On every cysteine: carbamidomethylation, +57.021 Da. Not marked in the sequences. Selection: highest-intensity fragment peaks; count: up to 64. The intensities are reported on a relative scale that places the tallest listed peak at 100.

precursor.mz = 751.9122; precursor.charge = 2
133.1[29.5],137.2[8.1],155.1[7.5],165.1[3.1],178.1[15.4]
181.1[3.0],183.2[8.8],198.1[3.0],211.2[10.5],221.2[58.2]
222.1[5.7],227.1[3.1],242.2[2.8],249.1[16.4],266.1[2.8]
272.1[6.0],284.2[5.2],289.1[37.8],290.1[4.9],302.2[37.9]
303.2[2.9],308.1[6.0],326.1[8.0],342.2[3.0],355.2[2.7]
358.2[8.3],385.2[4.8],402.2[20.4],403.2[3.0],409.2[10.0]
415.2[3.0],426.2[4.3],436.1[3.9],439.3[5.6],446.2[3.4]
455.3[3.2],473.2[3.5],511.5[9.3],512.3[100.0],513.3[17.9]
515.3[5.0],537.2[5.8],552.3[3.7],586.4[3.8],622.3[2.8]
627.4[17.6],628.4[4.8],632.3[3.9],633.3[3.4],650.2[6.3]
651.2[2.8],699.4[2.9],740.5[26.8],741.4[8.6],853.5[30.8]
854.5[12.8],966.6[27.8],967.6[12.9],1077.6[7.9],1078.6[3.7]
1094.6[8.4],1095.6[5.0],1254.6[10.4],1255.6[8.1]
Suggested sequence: TFCQLILDPIFK[Label:13C(6)15N(2)] [99%]
Modified residues: a heavy SILAC label on K12
Formula: C65[13C]6H111N13[15N]2O18S
Share of listed intensity explained: 66%
Backbone bonds with an ion: 10 of 11
Protein: Elongation factor 2 (EEF2, P13639)
Taxon: Homo sapiens
Precursor neutral mass: 1501.810 Da
Order taken from the database: T1-F2
Identified fragments:
133.1[29.5] [?],137.2[8.1] [y1-H2O],155.1[7.5] [y1],165.1[3.1] [?],178.1[15.4] [?]
181.1[3.0] [?],183.2[8.8] [?],198.1[3.0] [?],211.2[10.5] [?],221.2[58.2] [a2]
222.1[5.7] [?],227.1[3.1] [?],242.2[2.8] [?],249.1[16.4] [b2],266.1[2.8] [?]
272.1[6.0] [?],284.2[5.2] [y2-H2O],289.1[37.8] [?],290.1[4.9] [?],302.2[37.9] [y2]
303.2[2.9] [?],308.1[6.0] [?],326.1[8.0] [?],342.2[3.0] [?],355.2[2.7] [?]
358.2[8.3] [?],385.2[4.8] [?],402.2[20.4] [?],403.2[3.0] [?],409.2[10.0] [b3]
415.2[3.0] [y3],426.2[4.3] [?],436.1[3.9] [?],439.3[5.6] [?],446.2[3.4] [?]
455.3[3.2] [?],473.2[3.5] [?],511.5[9.3] [?],512.3[100.0] [y4],513.3[17.9] [y4+i]
515.3[5.0] [?],537.2[5.8] [b4],552.3[3.7] [?],586.4[3.8] [?],622.3[2.8] [a5]
627.4[17.6] [y5],628.4[4.8] [y5+i],632.3[3.9] [b5-H2O],633.3[3.4] [?],650.2[6.3] [b5]
651.2[2.8] [b5+i],699.4[2.9] [?],740.5[26.8] [y6],741.4[8.6] [y6+i],853.5[30.8] [y7]
854.5[12.8] [y7+i],966.6[27.8] [y8],967.6[12.9] [y8+i],1077.6[7.9] [y9-NH3],1078.6[3.7] [y9-NH3+i]
1094.6[8.4] [y9],1095.6[5.0] [y9+i],1254.6[10.4] [y10],1255.6[8.1] [y10+i]

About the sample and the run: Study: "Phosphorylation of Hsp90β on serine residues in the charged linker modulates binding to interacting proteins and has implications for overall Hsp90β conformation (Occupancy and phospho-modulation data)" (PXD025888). The sample was taken from Homo sapiens. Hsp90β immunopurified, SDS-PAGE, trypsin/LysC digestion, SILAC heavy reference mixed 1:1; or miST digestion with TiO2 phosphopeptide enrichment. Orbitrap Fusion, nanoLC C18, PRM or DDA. MS/MS acquired on Orbitrap Fusion. Fragment masses are of low resolution, good to about 0.5 m/z.